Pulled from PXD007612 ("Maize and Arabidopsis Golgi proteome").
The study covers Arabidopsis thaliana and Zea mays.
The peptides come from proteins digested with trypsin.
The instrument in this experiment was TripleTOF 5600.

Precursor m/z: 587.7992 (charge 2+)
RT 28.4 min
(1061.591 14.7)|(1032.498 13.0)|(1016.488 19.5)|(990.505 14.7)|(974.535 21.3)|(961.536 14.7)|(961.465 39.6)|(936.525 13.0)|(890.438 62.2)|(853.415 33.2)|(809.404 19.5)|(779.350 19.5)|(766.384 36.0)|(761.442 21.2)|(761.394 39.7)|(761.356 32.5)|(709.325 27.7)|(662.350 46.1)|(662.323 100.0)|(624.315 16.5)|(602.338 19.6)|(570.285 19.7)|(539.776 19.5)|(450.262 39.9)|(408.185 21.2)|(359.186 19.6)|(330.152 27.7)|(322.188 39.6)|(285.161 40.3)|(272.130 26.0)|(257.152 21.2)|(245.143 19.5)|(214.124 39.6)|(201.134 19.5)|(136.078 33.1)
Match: AAAAEVPDFQR (very strong, 99%)
Formula: C51H79N15O17
Mass error: +5.1 ppm
Share of listed intensity explained: 37%
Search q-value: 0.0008
What each peak is: b3 = 214.124, b4 = 285.161, y3 = 450.262, y5 = 662.323, y6 = 761.394, y7 = 890.438, y8 = 961.465, y9 = 1032.498